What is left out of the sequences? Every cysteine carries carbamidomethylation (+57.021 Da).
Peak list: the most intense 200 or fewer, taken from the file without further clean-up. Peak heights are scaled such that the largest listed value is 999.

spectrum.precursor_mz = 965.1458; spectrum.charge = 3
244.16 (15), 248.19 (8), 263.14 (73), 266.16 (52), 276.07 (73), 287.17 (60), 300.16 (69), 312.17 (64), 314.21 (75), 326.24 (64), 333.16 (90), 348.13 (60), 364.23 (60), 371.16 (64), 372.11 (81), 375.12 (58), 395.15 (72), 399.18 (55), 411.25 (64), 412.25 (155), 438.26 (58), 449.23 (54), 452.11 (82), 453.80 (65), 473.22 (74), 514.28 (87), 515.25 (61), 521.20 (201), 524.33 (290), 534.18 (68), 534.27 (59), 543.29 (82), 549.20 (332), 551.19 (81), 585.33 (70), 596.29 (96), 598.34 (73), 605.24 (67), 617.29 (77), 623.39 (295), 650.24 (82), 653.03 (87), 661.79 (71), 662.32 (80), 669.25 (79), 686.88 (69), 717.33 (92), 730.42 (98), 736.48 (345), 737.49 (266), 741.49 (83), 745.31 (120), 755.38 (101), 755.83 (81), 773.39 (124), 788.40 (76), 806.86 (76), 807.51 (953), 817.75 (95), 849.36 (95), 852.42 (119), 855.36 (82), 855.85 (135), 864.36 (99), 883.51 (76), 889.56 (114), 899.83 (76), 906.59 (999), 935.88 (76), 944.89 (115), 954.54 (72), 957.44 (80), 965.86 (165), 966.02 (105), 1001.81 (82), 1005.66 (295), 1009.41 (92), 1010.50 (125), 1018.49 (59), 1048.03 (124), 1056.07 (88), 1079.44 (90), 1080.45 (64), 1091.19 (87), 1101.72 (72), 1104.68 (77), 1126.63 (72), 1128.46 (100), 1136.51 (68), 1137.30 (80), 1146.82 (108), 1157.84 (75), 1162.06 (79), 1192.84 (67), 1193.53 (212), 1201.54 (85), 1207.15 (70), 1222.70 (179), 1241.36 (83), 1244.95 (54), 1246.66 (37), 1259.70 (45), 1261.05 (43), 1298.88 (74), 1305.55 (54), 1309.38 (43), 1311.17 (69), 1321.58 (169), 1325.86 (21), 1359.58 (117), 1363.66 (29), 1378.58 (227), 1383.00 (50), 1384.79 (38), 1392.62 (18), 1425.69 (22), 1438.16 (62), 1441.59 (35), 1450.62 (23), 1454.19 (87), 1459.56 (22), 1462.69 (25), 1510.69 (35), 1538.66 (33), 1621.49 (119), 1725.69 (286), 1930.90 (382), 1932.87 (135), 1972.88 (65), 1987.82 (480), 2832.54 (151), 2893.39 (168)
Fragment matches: int(YV) at 263.14, int(CD) at 276.07, int(LEG) at 300.16, y2 at 312.17, y3 at 411.25, y8 2+ at 453.80, a5 at 521.20, y4 at 524.33, int(DKWL) at 543.29, b5 at 549.20, y5 at 623.39, b6 at 650.24, y6 at 736.48, y7 at 807.51, y8-NH3 at 889.56, y8 at 906.59, b16-H2O 2+ at 935.88, b16 2+ at 944.89, y9 at 1005.66, y18-H2O 2+ at 1056.07, b9 at 1079.44, b11 at 1321.58, b12 at 1378.58, y12 at 1384.79, b15 at 1725.69, b17 at 1987.82
Proposed sequence: SSCDVTDKWLEGMESYVVAIVIVHR [99%]
Elemental formula: C127H201N33O40S2
Theoretical neutral mass: 2892.4150 Da
Precursor error: +0.2 ppm
Backbone bonds with an ion: 15 of 24
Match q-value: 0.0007

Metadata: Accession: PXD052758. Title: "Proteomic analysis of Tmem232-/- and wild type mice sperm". Organism of origin: Mus musculus. The sample: material: sperm from caudal epididymis; time: 8 weeks old; multiplexed genotypes: Tmem232 knockout and wild type. The digest was prepared with trypsin. Note that the instrument was timsTOF Pro. Fragments with a clear isotope pattern were recalculated as singly charged ions.